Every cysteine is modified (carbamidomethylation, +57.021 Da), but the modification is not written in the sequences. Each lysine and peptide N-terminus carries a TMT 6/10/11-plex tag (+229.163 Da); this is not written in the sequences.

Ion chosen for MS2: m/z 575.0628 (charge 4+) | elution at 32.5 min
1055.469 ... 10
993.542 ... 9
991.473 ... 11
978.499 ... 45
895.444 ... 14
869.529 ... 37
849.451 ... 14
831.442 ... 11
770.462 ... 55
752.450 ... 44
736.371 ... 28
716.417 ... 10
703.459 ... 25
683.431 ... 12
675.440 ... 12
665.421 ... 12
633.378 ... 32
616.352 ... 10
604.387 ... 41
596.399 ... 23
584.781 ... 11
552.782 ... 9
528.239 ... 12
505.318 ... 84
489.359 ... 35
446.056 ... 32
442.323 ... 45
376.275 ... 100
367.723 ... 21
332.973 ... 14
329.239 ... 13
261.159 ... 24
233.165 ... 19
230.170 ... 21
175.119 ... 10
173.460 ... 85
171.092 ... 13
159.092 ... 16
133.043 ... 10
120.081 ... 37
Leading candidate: VLPGSSVLFLCDM[Oxidation]QEK, 0.99
Modifications: oxidation on M13
Molecular formula: C96[13C]8H171N21[15N]2O30S2
Monoisotopic mass: 2296.2213 Da
Precursor mass error: +0.4 ppm
Share of listed intensity explained: 62%
From protein: Isochorismatase domain-containing protein 2 (ISOC2, Q96AB3)
Measured neutral mass: 2296.222 Da
Marked peaks: 120.081 -> immonium F, 133.043 -> immonium C(cam), 230.170 -> cleaved tag, 233.165 -> internal-LF-CO, 261.159 -> internal-LF, 329.239 -> b1, 376.275 -> y1, 442.323 -> b2, 505.318 -> y2, 528.239 -> y6(2+), 552.782 -> y7-CH4SO(2+), 584.781 -> y7(2+), 596.399 -> b4, 616.352 -> y3-NH3, 633.378 -> y3, 665.421 -> b5-H2O, 683.431 -> b5, 716.417 -> y4-CH4SO, 752.450 -> b6-H2O, 770.462 -> b6, 831.442 -> y5-CH4SO, 869.529 -> b7, 895.444 -> y5, 991.473 -> y6-CH4SO, 1055.469 -> y6

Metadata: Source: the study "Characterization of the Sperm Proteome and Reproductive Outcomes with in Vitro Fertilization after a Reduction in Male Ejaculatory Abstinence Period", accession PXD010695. The sample comes from Homo sapiens. Enzyme used for proteolysis: trypsin. The peptide ions were fragmented by HCD; the mass spectrometer was Orbitrap Fusion.